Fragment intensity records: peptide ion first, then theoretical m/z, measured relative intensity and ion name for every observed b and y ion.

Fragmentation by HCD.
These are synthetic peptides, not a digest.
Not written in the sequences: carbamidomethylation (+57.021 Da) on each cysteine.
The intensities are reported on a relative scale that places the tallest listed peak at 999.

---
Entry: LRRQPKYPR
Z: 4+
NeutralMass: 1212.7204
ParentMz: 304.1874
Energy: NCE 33
data:
  136.589: 50  # y2++
  175.119: 869  # y1
  213.650: 380  # b3++
  270.192: 110  # b2
  272.172: 999  # y2
  277.680: 320  # b4++
  314.859: 30  # b7+++
  326.206: 140  # b5++
  390.254: 180  # b6++
  426.294: 160  # b3
  435.235: 220  # y3
  563.330: 30  # y4
  651.405: 20  # b5

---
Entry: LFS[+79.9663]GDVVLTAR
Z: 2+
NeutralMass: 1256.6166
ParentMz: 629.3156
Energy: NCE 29
data:
  175.119: 150  # y1
  246.156: 130  # y2
  261.160: 420  # b2
  347.204: 410  # y3
  428.158: 150  # b3
  460.288: 769  # y4
  559.356: 919  # y5
  572.774: 130  # y10++
  600.207: 180  # b5
  658.425: 709  # y6
  773.452: 240  # y7
  830.473: 539  # y8
  997.471: 999  # y9
  1144.540: 50  # y10

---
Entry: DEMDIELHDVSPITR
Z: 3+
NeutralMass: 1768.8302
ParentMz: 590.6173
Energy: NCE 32
data:
  175.119: 100  # y1
  243.655: 60  # y4++
  245.077: 999  # b2
  276.167: 40  # y2
  287.171: 20  # y5++
  376.117: 40  # b3
  389.251: 30  # y3
  462.749: 639  # y8++
  486.303: 300  # y4
  491.144: 60  # b4
  519.291: 250  # y9++
  573.336: 370  # y5
  583.812: 260  # y10++
  640.354: 380  # y11++
  672.404: 320  # y6
  697.867: 679  # y12++
  763.388: 799  # y13++
  787.431: 599  # y7
  924.490: 490  # y8
  1037.574: 140  # y9
  1098.441: 10  # b9
  1166.616: 70  # y10

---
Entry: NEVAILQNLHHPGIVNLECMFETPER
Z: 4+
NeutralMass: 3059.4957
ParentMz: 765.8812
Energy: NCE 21
data:
  175.119: 50  # y1
  201.111: 30  # y3++
  244.093: 140  # b2
  251.635: 20  # y4++
  304.162: 10  # y2
  316.156: 10  # y5++
  343.161: 100  # b3
  389.690: 230  # y6++
  401.214: 430  # y3
  414.198: 40  # b4
  455.210: 120  # y7++
  502.262: 669  # y4
  527.282: 20  # b5
  535.226: 430  # y8++
  583.985: 80  # b16+++
  599.747: 30  # y9++
  621.679: 50  # b17+++
  631.305: 849  # y5
  664.694: 350  # b18+++
  712.376: 50  # b13++
  718.037: 200  # b19+++
  768.918: 10  # b14++
  778.373: 989  # y6
  810.740: 40  # b21+++
  818.452: 90  # b15++
  853.754: 50  # b22+++
  875.473: 470  # b16++
  887.437: 60  # b23+++
  906.788: 30  # y23+++
  909.413: 370  # y7
  932.015: 539  # b17++
  939.811: 20  # y24+++
  996.537: 999  # b18++
  1069.444: 370  # y8
  1076.552: 669  # b19++
  1142.072: 500  # b20++
  1198.487: 20  # y9
  1215.606: 30  # b21++
  1269.670: 20  # b11
  1280.128: 10  # b22++

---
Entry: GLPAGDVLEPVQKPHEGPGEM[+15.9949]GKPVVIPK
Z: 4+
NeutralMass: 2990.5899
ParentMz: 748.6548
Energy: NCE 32
data:
  147.113: 70  # y1
  171.113: 80  # b2
  244.166: 999  # y2
  268.166: 90  # b3
  326.723: 20  # y6++
  339.203: 30  # b4
  357.250: 80  # y3
  396.224: 20  # b5
  456.318: 20  # y4
  492.799: 30  # y9++
  563.299: 40  # y16+++
  605.998: 10  # y17+++
  610.320: 40  # b7
  634.358: 30  # y12++
  652.439: 200  # y6
  662.868: 50  # y13++
  714.058: 390  # y20+++
  727.390: 30  # y14++
  757.072: 70  # y21+++
  794.767: 110  # y22+++
  795.919: 20  # y15++
  827.789: 50  # y23+++
  837.556: 30  # y8
  844.445: 160  # y16++
  866.132: 20  # y24+++
  885.139: 90  # y25+++
  908.493: 40  # y17++
  908.818: 60  # y26+++
  949.499: 160  # b10
  972.522: 40  # y18++
  1004.510: 20  # b20++
  1022.056: 20  # y19++
  1070.583: 260  # y20++
  1135.104: 50  # y21++
  1191.646: 30  # y22++
  1324.729: 20  # y13
  1687.884: 10  # y16

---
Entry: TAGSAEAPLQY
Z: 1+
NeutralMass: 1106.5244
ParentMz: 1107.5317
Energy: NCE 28
data:
  173.092: 10  # b2
  310.140: 280  # y2
  317.146: 20  # b4
  388.183: 40  # b5
  423.224: 40  # y3
  517.225: 70  # b6
  520.277: 999  # y4
  588.262: 170  # b7
  591.314: 230  # y5
  685.315: 30  # b8
  798.399: 50  # b9
  926.458: 40  # b10

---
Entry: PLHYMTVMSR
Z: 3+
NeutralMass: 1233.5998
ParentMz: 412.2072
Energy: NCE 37
data:
  175.119: 869  # y1
  211.144: 90  # b2
  256.137: 30  # b4++
  262.151: 400  # y2
  348.203: 769  # b3
  393.191: 999  # y3
  492.260: 500  # y4
  511.266: 300  # b4
  593.308: 490  # y5
  642.307: 30  # b5
  724.348: 100  # y6
  743.354: 20  # b6
  887.411: 90  # y7

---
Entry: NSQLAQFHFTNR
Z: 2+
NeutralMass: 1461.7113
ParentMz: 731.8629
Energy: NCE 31
data:
  175.119: 170  # y1
  202.082: 170  # b2
  289.162: 100  # y2
  330.141: 679  # b3
  390.210: 270  # y3
  411.206: 30  # y6++
  443.225: 220  # b4
  475.236: 30  # y7++
  510.754: 160  # y8++
  514.262: 100  # b5
  537.278: 470  # y4
  567.296: 150  # y9++
  631.325: 100  # y10++
  642.321: 30  # b6
  674.337: 589  # y5
  674.841: 160  # y11++
  789.389: 30  # b7
  821.405: 599  # y6
  926.448: 70  # b8
  949.464: 579  # y7
  1020.501: 999  # y8
  1073.516: 40  # b9
  1133.585: 500  # y9
  1174.564: 10  # b10
  1261.644: 100  # y10
  1288.607: 10  # b11

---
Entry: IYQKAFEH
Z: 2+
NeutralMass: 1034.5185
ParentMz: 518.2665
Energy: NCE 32
data:
  156.077: 999  # y1
  277.155: 290  # b2
  285.119: 200  # y2
  316.164: 20  # y5++
  380.193: 140  # y6++
  405.213: 110  # b3
  432.188: 300  # y3
  461.725: 899  # y7++
  503.225: 569  # y4
  533.308: 20  # b4
  631.320: 829  # y5
  751.414: 50  # b6
  759.378: 519  # y6
  880.456: 100  # b7
  922.442: 539  # y7

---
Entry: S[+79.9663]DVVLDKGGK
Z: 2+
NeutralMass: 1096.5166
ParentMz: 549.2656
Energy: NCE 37
data:
  147.113: 100  # y1
  204.134: 60  # y2
  261.156: 330  # y3
  283.033: 60  # b2
  309.184: 20  # y6++
  358.719: 70  # y7++
  382.101: 220  # b3
  389.251: 470  # y4
  408.253: 70  # y8++
  504.278: 410  # y5
  617.362: 999  # y6
  716.430: 979  # y7
  815.499: 80  # y8
  930.525: 20  # y9